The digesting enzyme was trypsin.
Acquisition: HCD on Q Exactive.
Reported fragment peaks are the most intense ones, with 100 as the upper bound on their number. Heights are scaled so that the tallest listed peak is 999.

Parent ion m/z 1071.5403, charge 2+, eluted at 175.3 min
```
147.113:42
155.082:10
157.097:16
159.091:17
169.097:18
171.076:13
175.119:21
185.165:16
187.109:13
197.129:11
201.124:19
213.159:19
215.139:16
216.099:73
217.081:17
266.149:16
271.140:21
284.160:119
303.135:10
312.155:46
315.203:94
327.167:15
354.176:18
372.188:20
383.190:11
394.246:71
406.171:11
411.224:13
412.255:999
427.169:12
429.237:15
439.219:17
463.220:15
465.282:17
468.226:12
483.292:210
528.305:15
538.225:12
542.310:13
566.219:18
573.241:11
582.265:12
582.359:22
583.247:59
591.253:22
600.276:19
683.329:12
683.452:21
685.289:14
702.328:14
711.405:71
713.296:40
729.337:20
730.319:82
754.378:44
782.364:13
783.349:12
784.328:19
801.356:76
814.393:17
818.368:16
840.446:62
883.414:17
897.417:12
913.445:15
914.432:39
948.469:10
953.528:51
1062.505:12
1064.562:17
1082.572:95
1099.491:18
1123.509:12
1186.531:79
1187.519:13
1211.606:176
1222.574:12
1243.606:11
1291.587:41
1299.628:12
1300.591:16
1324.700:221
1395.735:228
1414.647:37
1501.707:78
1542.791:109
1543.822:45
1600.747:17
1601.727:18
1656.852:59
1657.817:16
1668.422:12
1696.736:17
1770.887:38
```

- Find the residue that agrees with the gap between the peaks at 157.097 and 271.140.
  Delta = 114.043; match: asparagine (N) (residue mass 114.043).

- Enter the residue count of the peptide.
  Its length is 20 residues.

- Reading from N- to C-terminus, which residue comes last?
  Lysine [K].

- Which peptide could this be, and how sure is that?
  GVNTNNFALEELEEVAPPAK (very strong, 99%)

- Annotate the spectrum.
  y1	147.11
b2	157.10
int. AP	169.10
y2-NH3	201.12
int. NT	216.10
int. APP	266.15
b3	271.14
y3	315.20
b4-H2O	354.18
b4	372.19
y4-H2O	394.25
y4	412.26
y5	483.29
b6-H2O	582.27
y6	582.36
b6-NH3	583.25
b6	600.28
y7	711.41
b7-H2O	729.34
b7-NH3	730.32
b8-NH3	801.36
y8	840.45
b9-H2O	913.45
b9-NH3	914.43
y9	953.53
y10-H2O	1064.56
y10	1082.57
y11	1211.61
y12	1324.70
y13	1395.74
b13-NH3	1414.65
y14	1542.79
y15	1656.85
y16	1770.89

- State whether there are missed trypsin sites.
  None were missed.